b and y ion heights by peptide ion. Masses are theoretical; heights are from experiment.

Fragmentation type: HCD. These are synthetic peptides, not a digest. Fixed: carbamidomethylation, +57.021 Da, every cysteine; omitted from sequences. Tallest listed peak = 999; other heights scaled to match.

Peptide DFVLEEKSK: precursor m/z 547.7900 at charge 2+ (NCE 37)
147.113,310 [y1] / 234.145,170 [y2] / 263.103,999 [b2] /
362.171,160 [b3] / 362.240,220 [y3] / 367.208,30 [y6^2+] /
416.742,20 [y7^2+] / 491.282,240 [y4] / 620.325,380 [y5] /
733.409,639 [y6] / 832.477,330 [y7] / 948.467,20 [b8]

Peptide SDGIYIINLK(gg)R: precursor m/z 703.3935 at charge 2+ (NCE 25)
175.119,80 [y1] / 203.066,30 [b2] / 260.088,280 [b3] /
373.172,280 [b4] / 417.257,90 [y2] / 517.311,200 [y7^2+] /
530.341,80 [y3] / 536.235,230 [b5] / 573.853,40 [y8^2+] /
602.364,110 [y9^2+] / 644.384,420 [y4] / 649.319,220 [b6] /
757.468,739 [y5] / 762.403,70 [b7] / 870.552,549 [y6] /
876.446,20 [b8] / 989.530,30 [b9] / 1033.615,999 [y7] /
1231.668,30 [b10]

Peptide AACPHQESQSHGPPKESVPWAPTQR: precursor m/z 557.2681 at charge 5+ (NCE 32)
143.081,90 [b2] / 175.119,70 [y1] / 251.143,370 [y4^2+] /
286.661,30 [y5^2+] / 303.112,90 [b3] / 303.178,50 [y2] /
404.225,170 [y3] / 428.227,270 [y7^2+] / 501.278,999 [y4] /
537.224,20 [b5] / 572.315,360 [y5] / 581.262,30 [b16^3+] /
610.273,30 [b17^3+] / 617.257,20 [b11^2+] / 643.295,40 [b18^3+] /
645.768,50 [b12^2+] / 675.646,30 [b19^3+] / 694.294,20 [b13^2+] /
737.673,20 [b20^3+] / 742.820,20 [b14^2+] / 758.394,160 [y6] /
761.352,20 [b21^3+] / 794.325,20 [b7] / 806.868,20 [b15^2+] /
827.385,10 [b23^3+] / 855.447,200 [y7] / 871.389,20 [b16^2+] /
914.905,10 [b17^2+] / 964.439,20 [b18^2+] / 1096.448,10 [b10]

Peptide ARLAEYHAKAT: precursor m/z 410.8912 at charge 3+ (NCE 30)
120.066,699 [y1] / 228.146,60 [b2] / 264.150,220 [y5^2+] /
319.198,110 [y3] / 341.230,50 [b3] / 345.682,250 [y6^2+] /
390.235,360 [y4] / 412.267,280 [b4] / 421.219,490 [b7^2+] /
456.738,160 [b8^2+] / 520.785,320 [b9^2+] / 527.294,160 [y5] /
541.309,999 [b5] / 556.304,360 [b10^2+] / 704.373,589 [b6] /
841.432,120 [b7] / 912.469,100 [b8]